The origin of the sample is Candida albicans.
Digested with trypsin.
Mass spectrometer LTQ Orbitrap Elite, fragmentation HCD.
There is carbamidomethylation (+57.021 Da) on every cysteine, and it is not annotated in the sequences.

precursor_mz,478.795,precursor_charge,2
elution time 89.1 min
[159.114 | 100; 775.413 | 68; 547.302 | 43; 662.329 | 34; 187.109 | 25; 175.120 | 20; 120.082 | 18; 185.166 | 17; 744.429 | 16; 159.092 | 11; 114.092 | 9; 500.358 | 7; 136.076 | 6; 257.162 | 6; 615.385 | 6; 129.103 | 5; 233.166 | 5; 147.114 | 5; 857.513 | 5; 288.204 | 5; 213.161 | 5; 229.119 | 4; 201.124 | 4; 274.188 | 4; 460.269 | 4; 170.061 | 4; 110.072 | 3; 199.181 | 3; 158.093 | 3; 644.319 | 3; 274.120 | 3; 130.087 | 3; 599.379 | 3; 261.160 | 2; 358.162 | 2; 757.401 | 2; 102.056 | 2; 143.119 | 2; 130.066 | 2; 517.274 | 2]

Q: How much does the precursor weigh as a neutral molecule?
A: It comes to 955.575 Da, via (m/z − 1.00728) × 2.

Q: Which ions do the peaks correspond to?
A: y1 +R = 175.120, y2 +V = 274.188, y4 +LL = 500.358, y5 +D = 615.385, y6 +E = 744.429, y7 +L = 857.513, b2 +VL = 213.161, y1-NH3 = 158.093, y2-NH3 = 257.162, a2 = 185.166, imm. E = 102.056

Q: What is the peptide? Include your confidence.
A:
#1 VLEDLLVR, near certain

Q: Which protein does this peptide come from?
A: Decapping enzyme complex catalytic subunit (DCP2, A0A1D8PTQ2), residues 17 to 24.

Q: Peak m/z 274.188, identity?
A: Peak at m/z 274.188, assigned y2: the last 2 residues (VR), charge 1+.